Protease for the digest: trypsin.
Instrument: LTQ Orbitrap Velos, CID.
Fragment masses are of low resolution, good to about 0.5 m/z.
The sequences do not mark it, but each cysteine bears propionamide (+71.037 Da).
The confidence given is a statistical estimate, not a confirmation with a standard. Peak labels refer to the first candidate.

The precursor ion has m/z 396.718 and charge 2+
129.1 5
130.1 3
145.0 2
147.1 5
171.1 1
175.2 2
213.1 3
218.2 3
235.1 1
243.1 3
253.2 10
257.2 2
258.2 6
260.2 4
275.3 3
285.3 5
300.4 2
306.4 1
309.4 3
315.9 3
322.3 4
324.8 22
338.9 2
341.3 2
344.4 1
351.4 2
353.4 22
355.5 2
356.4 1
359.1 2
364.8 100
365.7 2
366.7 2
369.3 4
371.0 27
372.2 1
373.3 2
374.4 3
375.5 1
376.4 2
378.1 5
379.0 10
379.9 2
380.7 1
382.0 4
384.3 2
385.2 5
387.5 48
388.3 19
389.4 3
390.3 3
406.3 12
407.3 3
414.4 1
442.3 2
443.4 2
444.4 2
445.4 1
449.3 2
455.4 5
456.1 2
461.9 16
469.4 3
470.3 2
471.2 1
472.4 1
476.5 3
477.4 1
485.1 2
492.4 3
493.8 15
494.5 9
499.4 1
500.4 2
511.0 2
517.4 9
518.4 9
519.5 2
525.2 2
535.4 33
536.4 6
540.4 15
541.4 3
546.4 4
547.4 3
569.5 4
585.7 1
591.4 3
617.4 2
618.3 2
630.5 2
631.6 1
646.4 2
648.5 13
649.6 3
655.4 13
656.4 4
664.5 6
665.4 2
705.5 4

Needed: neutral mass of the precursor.
791.421 Da = 2 × (m/z − 1.00728).

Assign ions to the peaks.
275.3 y2 +KK, 406.3 y3 +M, 535.4 y4 +E, 648.5 y5 +L, 324.8 y5++, 705.5 y6 +G, 353.4 y6++, 518.4 b5, 646.4 b6 +K, 517.4 y4-H2O, 369.3 b4-H2O, 500.4 b5-H2O, 387.5 precursor-H2O++, 407.3 y3 isotope, 519.5 b5 isotope, 536.4 y4 isotope, 649.6 y5 isotope

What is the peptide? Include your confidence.
1. SGLEMKK - 99%

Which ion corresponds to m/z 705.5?
m/z 705.5 is due to y6, that is, the last 6 residues (GLEMKK), charge 1+.

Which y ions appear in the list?
y2, y3, y4, y5 and y6.